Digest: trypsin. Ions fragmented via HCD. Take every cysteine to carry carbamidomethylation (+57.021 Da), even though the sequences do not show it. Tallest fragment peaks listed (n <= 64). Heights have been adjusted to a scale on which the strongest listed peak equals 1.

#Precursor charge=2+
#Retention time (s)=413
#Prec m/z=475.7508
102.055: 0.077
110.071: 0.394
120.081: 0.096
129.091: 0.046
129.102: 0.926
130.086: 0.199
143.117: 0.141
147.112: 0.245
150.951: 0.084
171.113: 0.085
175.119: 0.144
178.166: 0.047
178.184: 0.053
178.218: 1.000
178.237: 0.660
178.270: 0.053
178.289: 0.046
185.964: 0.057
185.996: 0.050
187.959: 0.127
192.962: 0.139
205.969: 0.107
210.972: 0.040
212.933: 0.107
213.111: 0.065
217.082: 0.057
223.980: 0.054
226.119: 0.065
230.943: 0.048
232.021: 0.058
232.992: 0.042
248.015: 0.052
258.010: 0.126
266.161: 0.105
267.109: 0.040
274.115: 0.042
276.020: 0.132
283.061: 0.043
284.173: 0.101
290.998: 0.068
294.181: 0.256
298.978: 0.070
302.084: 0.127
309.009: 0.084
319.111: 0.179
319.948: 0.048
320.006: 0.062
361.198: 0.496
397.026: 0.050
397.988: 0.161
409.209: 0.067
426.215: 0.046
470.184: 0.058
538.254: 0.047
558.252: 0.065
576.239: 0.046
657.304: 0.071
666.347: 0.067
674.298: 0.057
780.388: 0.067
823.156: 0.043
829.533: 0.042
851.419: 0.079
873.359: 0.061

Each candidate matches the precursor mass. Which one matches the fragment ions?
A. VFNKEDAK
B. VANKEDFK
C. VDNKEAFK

VANKEDFK (B). Count of matched b and y ions: 3 for A, 9 for B and 4 for C.

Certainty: 0.99
Peak annotations: 129.102 -> y1-H2O, 294.181 -> y2, 147.112 -> y1, 130.086 -> y1-NH3, 143.117 -> a2, 120.081 -> immonium F, 171.113 -> b2, 851.419 -> y7, 102.055 -> immonium E, 666.347 -> y5, 409.209 -> y3, 780.388 -> y6, 538.254 -> y4, 426.215 -> y7++